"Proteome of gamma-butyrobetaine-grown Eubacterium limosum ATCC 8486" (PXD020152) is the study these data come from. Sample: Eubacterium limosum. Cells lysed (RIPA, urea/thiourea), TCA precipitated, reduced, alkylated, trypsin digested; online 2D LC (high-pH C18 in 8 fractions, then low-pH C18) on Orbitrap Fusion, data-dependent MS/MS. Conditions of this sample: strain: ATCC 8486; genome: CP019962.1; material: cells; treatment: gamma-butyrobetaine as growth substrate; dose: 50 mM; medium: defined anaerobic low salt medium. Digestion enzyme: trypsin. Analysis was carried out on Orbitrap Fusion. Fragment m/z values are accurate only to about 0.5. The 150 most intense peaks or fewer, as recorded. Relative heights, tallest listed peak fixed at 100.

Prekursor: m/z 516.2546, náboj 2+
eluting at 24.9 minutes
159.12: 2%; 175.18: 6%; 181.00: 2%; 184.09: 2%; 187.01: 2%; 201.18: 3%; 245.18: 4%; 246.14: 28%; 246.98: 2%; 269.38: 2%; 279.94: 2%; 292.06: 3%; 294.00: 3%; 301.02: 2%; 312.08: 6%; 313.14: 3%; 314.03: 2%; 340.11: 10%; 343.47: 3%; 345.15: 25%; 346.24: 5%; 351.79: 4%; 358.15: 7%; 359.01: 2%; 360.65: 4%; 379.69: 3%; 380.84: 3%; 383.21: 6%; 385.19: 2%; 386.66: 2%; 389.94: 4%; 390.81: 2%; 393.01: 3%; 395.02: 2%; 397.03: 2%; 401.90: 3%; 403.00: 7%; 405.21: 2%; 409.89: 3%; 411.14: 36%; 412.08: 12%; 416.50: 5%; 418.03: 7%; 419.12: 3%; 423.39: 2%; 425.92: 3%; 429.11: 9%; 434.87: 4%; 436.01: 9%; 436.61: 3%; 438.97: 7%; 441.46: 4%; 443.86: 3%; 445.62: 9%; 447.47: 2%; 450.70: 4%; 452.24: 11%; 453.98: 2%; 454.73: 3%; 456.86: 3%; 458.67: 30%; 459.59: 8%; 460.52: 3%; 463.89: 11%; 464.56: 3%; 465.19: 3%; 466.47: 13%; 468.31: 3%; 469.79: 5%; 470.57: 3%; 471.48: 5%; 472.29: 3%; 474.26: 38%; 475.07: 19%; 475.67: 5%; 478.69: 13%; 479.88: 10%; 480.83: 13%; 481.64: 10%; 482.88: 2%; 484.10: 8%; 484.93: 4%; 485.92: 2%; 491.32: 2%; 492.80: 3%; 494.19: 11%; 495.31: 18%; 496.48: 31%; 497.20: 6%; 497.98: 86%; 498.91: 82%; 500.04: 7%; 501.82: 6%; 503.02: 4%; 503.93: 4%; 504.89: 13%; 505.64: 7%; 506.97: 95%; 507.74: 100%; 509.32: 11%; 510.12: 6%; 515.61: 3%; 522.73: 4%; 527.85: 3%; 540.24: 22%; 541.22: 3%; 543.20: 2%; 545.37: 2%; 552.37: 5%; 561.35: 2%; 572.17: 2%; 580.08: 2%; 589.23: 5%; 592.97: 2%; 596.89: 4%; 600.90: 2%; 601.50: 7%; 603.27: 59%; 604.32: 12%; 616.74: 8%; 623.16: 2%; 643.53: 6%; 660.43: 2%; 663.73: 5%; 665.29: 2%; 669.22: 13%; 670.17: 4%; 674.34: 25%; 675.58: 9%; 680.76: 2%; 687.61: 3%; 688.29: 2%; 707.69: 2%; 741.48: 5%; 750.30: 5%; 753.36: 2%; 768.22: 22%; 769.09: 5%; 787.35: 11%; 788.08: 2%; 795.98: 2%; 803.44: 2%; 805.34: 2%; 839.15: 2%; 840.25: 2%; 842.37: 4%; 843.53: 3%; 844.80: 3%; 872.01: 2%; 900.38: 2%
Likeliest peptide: EDLAEEVAR
Probability correct: 99%
PTMs: none
Calculated mass: 1030.4931 Da
Precursor mass error: +1.5 ppm
Intensity explained: 32%
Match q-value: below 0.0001
Taxon: Eubacterium limosum
Neutral mass: 1030.495 Da
Assigned peaks:
* 175.18 = y1
* 246.14 = y2
* 345.15 = y3
* 474.26 = y4
* 603.27 = y5
* 674.34 = y6
* 787.35 = y7
* 358.15 = b3
* 429.11 = b4
* 340.11 = b3-H2O
* 411.14 = b4-H2O
* 540.24 = b5-H2O
* 669.22 = b6-H2O
* 506.97 = parent-H2O^2
* 359.01 = b3 iso1
* 412.08 = b4-H2O iso1
* 541.22 = b5-H2O iso1
* 604.32 = y5 iso1
* 670.17 = b6-H2O iso1